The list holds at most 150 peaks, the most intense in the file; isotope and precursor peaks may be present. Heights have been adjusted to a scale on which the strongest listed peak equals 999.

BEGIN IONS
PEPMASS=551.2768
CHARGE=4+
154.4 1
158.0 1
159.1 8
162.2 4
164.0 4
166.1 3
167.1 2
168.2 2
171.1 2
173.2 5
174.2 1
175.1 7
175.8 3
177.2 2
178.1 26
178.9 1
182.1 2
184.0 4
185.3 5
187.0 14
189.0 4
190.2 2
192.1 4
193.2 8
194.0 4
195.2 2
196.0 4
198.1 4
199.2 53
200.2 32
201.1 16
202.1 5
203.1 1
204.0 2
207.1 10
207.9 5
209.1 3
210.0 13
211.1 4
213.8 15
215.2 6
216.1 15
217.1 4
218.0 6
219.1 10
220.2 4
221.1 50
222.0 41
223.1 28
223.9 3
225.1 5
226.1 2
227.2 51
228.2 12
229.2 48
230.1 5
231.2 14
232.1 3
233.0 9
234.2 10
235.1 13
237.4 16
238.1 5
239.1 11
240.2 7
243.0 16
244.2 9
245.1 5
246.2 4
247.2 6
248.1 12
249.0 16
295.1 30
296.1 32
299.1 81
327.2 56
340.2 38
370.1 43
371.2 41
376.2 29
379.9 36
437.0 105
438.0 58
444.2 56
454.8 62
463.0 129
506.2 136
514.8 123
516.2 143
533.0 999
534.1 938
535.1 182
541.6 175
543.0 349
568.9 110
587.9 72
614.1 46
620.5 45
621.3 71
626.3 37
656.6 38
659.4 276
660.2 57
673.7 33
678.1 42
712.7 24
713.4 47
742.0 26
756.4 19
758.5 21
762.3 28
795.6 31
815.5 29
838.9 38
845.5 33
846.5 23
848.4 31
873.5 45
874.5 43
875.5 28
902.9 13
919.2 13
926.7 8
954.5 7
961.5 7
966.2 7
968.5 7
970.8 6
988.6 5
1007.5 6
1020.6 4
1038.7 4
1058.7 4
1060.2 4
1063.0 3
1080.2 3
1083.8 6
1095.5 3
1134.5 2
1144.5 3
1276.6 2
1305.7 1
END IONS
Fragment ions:
621.3,y11++
678.1,y12++
713.4,y13++
327.2,b2
614.1,b5
848.4,b7
299.1,a2
ID: YYVTSYALPHPTEGIPHEK
Match confidence: 0.90
Mass error: -0.6 ppm; Matched intensity: 6%; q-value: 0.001; Protein match: Transcriptional regulatory protein SIN3 (SIN3, P22579)

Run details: Origin (species): Saccharomyces cerevisiae. Sample details: material: Snf2-GFP affinity purification; extract: GFP nanobody pull-down, in-gel trypsin digest. Proteins were proteolysed with trypsin. The spectra were recorded on Orbitrap Fusion. Fragment masses are of low resolution, good to about 0.5 m/z.